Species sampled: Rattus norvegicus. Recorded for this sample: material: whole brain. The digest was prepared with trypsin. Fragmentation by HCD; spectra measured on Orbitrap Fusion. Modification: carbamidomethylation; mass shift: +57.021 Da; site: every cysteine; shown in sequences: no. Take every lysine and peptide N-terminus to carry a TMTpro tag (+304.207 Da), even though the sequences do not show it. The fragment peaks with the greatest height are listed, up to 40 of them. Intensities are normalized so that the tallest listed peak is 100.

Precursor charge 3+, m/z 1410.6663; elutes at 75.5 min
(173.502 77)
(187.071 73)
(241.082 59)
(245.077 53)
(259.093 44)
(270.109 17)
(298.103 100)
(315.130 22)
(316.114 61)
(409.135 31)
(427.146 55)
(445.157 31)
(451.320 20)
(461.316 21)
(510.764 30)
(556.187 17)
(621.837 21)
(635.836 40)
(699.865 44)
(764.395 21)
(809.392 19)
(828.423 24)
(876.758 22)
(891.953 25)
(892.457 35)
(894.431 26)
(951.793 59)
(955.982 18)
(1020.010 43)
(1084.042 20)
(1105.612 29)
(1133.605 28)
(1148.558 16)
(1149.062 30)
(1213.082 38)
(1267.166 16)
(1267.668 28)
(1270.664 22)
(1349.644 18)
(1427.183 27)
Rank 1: RAACEQLHQQQQQQQEETTAATLLLQGEEEGEED (probable)
Mods: only the fixed ones; Chemical formula: C166[13C]7H278N50[15N]2O69S; Mass error: +0.7 ppm; Share of listed intensity explained: 55%; Order not shown by the fragments: A2-E5, T18-A20, A21-D34
Peak annotations: 245.08 y2-H2O, 298.10 internal-GEE-H2O, 315.13 internal-QGE, 316.11 internal-GEE, 445.16 internal-GEEE, 461.32 b1, 510.76 b6 2+, 635.84 b8 2+, 699.87 b9 2+, 891.95 b12 2+, 892.46 b5, 955.98 b13 2+, 1020.01 b14 2+, 1084.04 b15 2+, 1105.61 a7, 1133.61 b7, 1148.56 b16 2+, 1149.06 b16 2+ isotope, 1213.08 b17 2+, 1270.66 b8, 1349.64 b20 2+, 1427.18 b22-NH3 2+